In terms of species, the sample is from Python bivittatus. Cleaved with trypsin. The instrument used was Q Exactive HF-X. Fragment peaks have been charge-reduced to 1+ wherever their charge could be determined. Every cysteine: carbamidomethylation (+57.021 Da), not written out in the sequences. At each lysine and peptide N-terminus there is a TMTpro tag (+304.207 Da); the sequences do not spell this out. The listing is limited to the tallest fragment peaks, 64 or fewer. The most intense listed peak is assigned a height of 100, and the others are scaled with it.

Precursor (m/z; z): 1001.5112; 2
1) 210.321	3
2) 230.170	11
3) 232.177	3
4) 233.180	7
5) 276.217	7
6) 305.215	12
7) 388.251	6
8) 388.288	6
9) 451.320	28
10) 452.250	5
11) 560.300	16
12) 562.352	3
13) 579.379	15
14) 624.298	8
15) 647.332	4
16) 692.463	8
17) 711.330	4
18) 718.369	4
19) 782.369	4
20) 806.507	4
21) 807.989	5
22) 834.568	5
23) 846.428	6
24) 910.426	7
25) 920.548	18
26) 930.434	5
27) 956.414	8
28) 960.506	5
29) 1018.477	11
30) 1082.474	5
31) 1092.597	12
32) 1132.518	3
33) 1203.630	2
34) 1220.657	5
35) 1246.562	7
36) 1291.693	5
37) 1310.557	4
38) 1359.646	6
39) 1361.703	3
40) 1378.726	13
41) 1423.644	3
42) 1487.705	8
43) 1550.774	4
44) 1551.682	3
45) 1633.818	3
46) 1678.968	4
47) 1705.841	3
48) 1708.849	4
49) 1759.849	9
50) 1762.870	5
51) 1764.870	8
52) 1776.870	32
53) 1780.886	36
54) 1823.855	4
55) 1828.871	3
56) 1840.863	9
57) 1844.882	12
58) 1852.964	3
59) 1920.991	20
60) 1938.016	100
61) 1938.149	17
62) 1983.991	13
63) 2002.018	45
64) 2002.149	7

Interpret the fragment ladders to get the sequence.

Converting the precursor at m/z 1001.5112 (2+) to neutral mass gives 2001.008 Da.

In the y series, reading runs from the C-terminus and begins at water plus a proton (19.018):
y1 451.320: +432.302 = K(+304.21)
y2 579.379: +128.059 = Q
y3 692.463: +113.084 = L/I
y4 806.507: +114.044 = N
y5 920.548: +114.041 = N
y7 1092.597: +172.049 = a gap that could be D + G
y8 1220.657: +128.060 = Q
y9 1291.693: +71.036 = A
y10 1378.726: +87.033 = S
y12 1550.774: +172.048 = a gap that could be D + G
From the final y ion to the whole peptide (MH+): 451.24 = M(+15.99) with the terminal +304.21

From a start of one proton (1.007), the b ions read from the N-terminal end:
b1 452.250: +451.243 = M(+15.99) with the terminal +304.21
b3 624.298: +172.048 = a gap that could be D + G
b4 711.330: +87.032 = S
b5 782.369: +71.039 = A
b6 910.426: +128.057 = Q
b8 1082.474: +172.048 = a gap that could be D + G
b10 1310.557: +228.083 = a gap that could be M + P, or N + N
b11 1423.644: +113.087 = L/I
Mass difference, last b ion to MH+ minus H2O: 560.36 = a gap that could be K(+304.21) + Q

The steps fix M[Oxidation][172.048]SAQ[172.048]NNLQK, where a mass stands for residues that they leave open. L stands for leucine or isoleucine, which have the same mass.

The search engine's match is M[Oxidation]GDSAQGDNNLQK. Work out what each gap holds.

The gap of 172.048 is GD, calculated 172.048.
The gap of 172.048 is GD, calculated 172.048.
The whole peptide comes to 2001.008 Da, against 2001.008 measured.

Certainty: confident
Fragment annotation: 2002.018 precursor; 451.320 y1; 920.548 y5; 560.300 b3-CH4SO; 579.379 y2; 1378.726 y10; 1092.597 y7; 305.215 whole tag; 1018.477 b8-CH4SO; 624.298 b3; 1487.705 b12-CH4SO; 692.463 y3; 910.426 b6; 1246.562 b10-CH4SO; 846.428 b6-CH4SO; 1359.646 b11-CH4SO; 1220.657 y8; 1291.693 y9; 452.250 b1; 1082.474 b8; 647.332 b4-CH4SO; 806.507 y4; 1310.557 b10; 1550.774 y12; 718.369 b5-CH4SO; 782.369 b5; 711.330 b4; 1423.644 b11; 562.352 y2-NH3; 1361.703 y10-NH3; 1132.518 b9-CH4SO; 1203.630 y8-NH3